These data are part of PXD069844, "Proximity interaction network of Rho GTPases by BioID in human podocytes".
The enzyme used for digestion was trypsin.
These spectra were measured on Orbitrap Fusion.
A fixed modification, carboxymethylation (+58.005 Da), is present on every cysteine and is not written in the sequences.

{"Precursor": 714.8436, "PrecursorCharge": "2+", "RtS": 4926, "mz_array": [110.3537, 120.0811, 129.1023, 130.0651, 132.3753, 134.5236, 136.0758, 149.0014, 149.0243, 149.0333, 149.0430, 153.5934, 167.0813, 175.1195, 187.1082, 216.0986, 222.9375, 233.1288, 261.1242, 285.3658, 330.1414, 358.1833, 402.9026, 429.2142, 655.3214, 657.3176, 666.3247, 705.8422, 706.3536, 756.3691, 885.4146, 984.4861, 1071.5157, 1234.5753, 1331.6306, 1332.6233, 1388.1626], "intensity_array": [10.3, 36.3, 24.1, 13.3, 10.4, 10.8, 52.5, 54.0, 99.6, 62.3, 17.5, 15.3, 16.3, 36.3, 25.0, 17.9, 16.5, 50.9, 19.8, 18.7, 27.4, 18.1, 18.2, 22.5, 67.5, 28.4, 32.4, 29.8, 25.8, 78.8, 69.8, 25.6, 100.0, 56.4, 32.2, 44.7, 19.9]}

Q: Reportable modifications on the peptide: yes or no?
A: No, none to report.

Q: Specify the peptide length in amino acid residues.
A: It contains 12 residues.

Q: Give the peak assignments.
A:
136.0758 → imm. Y
175.1195 → y_1
187.1082 → int. SV
233.1288 → int. PY-CO
261.1242 → int. PY
655.3214 → y_5
657.3176 → y_11-H2O(2+)
666.3247 → y_11(2+)
705.8422 → prec-H2O(2+)
756.3691 → y_6
885.4146 → y_7
984.4861 → y_8
1071.5157 → y_9
1234.5753 → y_10
1331.6306 → y_11
1332.6233 → y_11+i

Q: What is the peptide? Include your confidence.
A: PPYSVETPYGYR
Chance of being right: 0.99
Competing matches: -